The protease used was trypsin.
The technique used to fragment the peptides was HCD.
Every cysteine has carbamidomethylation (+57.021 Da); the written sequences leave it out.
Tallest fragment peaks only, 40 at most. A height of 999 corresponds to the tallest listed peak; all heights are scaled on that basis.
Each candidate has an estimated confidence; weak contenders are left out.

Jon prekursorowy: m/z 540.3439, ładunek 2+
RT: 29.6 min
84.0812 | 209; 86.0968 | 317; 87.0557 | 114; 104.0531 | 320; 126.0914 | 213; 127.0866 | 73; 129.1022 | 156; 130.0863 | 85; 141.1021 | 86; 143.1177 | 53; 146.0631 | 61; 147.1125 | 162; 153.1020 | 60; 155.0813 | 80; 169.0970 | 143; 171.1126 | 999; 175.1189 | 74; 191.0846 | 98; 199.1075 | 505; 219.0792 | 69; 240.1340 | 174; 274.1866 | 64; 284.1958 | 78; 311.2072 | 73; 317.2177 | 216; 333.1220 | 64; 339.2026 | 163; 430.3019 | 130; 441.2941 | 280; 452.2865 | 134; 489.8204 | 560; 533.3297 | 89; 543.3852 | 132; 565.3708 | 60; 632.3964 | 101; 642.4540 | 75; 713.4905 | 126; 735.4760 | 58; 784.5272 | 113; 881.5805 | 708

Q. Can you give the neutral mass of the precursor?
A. From (m/z − 1.00728) × 2 we get 1078.673 Da.

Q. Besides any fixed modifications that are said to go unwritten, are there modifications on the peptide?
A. Yes. Reportable: acetylation on K9.

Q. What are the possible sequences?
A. TPPAAVLLK(ac)K (90%)

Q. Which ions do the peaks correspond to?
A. 171.1126 a2; 881.5805 y8; 489.8204 y9^2; 199.1075 b2; 86.0968 L/I immonium; 441.2941 y8^2; 317.2177 y2; 126.0914 K(ac)-NH3 immonium; 84.0812 K-NH3 immonium; 240.1340 int(PAA); 339.2026 int(PAAV); 147.1125 y1; 129.1022 y1-H2O; 169.0970 int(PA); 452.2865 int(PAAVL); 543.3852 y4; 430.3019 y3; 713.4905 y6; 784.5272 y7; 141.1021 int(PA-CO); 130.0863 y1-NH3; 284.1958 int(LK(ac)); 642.4540 y5; 565.3708 int(PAAVLL); 143.1177 K(ac) immonium

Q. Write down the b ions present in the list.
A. b2.

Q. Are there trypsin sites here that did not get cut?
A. No missed cleavages.

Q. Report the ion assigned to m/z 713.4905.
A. The peak at m/z 713.4905 is the ion y6, which here means the last 6 residues (AVLLKK), charge 1+.

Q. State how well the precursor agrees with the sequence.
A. The calculated m/z equals 540.3448; accordingly, the error equals -1.7 ppm.